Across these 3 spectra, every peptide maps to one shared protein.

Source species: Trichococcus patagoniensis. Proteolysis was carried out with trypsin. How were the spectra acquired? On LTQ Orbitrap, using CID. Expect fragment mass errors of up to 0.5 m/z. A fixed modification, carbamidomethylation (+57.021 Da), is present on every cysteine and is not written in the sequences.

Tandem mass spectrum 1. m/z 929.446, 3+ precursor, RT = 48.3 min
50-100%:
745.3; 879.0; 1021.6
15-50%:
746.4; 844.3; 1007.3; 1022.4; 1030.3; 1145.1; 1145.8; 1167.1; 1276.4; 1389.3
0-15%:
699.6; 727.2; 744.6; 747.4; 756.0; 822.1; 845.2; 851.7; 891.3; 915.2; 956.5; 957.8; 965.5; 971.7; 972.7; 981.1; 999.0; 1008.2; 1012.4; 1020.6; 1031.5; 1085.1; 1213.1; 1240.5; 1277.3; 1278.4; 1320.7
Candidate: DFVEEAHKEGVGVIMDWVPGHFCK
Certainty: very strong
What each peak is:
699.6  b13^2+ or y18^3+
727.2  y6-H2O
744.6  y12^2+
745.3  y6
746.4  y6 13C
756.0  b14^2+
844.3  y7
845.2  y7 13C
851.7  y15^2+
879.0  b16^2+
891.3  y23^3+
956.5  b8
1012.4  y8-H2O or b18-H2O^2+
1021.6  b18^2+
1030.3  y8
1031.5  y8 13C
1167.1  b21^2+
1213.1  y21^2+
1240.5  b22^2+
1276.4  y10
1277.3  y10 13C
1320.7  b23^2+
1389.3  y11

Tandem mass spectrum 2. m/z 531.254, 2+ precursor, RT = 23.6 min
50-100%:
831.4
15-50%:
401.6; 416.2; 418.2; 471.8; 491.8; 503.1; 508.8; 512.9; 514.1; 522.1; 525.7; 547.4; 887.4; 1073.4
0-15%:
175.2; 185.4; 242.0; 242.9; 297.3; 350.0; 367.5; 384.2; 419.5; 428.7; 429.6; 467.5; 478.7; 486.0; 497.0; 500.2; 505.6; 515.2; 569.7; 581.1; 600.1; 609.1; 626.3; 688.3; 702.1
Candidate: TENGIEGWR
Certainty: very strong
What each peak is:
175.2  y1
384.2  b4-H2O
416.2  y7^2+
418.2  y3
471.8  y8-H2O^2+
522.1  precursor-H2O^2+
547.4  y4
626.3  b6-H2O
831.4  y7
887.4  b8

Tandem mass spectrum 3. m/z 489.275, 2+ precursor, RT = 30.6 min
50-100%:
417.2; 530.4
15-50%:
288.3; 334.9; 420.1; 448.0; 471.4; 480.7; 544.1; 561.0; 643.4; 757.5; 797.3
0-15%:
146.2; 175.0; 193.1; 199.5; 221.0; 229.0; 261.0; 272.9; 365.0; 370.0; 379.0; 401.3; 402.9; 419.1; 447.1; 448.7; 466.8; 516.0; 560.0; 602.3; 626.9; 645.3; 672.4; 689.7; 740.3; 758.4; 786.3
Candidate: YGNLIELR
Certainty: very strong
What each peak is:
175.0  y1
193.1  a2
221.0  b2
288.3  y2
334.9  b3
417.2  y3
448.0  b4
480.7  precursor-H2O^2+
530.4  y4
544.1  b5-NH3
561.0  b5
643.4  y5
672.4  b6-H2O
740.3  y6-NH3
757.5  y6
758.4  y6 13C
786.3  b7-NH3
797.3  y7-NH3

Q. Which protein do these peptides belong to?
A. 1,4-alpha-glucan branching enzyme GlgB (glgB, A0A2T5IN37).

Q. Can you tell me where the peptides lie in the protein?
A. TENGIEGWR (36-44), YGNLIELR (218-225), DFVEEAHKEGVGVIMDWVPGHFCK (226-249).

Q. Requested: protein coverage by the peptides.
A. Covered: 41 of 636 residues = 6%.